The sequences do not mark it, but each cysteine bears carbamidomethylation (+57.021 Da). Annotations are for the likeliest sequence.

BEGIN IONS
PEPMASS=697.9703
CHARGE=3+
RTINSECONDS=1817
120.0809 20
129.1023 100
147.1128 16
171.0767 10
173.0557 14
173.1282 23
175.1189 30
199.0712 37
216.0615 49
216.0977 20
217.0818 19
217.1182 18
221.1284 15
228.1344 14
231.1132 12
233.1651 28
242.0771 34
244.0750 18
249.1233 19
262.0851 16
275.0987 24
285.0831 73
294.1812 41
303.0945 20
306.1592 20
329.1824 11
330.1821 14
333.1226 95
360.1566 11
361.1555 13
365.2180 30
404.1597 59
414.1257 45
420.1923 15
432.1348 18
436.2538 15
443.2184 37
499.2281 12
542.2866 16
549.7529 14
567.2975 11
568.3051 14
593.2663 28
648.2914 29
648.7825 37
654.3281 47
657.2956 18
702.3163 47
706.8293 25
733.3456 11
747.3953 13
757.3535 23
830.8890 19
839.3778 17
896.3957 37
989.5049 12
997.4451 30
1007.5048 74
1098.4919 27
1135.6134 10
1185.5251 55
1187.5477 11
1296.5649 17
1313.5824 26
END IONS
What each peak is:
175.12: y1 +R
306.16: y2 +M
443.22: y3 +H
542.29: y4 +V
702.32: y5 +C
839.38: y6 +H
420.19: y6++
896.40: y7 +G
997.45: y8 +T
499.23: y8++
1098.49: y9 +T
549.75: y9++
1185.53: y10 +S
593.27: y10++
1313.58: y11 +Q
657.30: y11++
706.83: y12++ +V
757.35: y13++ +T
830.89: y14++ +F
216.06: b2 +[Carbamyl]-GD
303.09: b3 +S
432.13: b4 +E
1296.56: y11-NH3
648.29: y11-H2O++
648.78: y11-NH3++
285.08: b3-H2O
414.13: b4-H2O
275.10: a3
199.07: int. SE-H2O
216.10: int. QS
217.08: int. SE
221.13: int. FT-CO
228.13: int. VQ
231.11: int. FT-H2O
249.12: int. FT
329.18: int. TVQ
120.08: F immonium
Candidates:
- [Carbamyl]-GDSEFTVQSTTGHCVHMR (confident)
Modified residues: carbamylation on the N-terminus; Monoisotopic mass: 2090.8898 Da; Matched intensity: 56%; Protein match: Heterogeneous nuclear ribonucleoprotein F (HNRNPF, P52597); Location: 277-294; Species: Homo sapiens

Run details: The sample derives from Homo sapiens. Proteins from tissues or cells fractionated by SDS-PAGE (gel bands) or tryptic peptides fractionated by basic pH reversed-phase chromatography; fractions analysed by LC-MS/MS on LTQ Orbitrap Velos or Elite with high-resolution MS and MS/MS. Sample conditions: clinical group: histologically normal; time: adult; material: monocytes; extract: basic reversed-phase peptide fractionation; method: basic reversed-phase fractionation, LTQ Orbitrap Elite; fraction: 20. Fragmentation by HCD.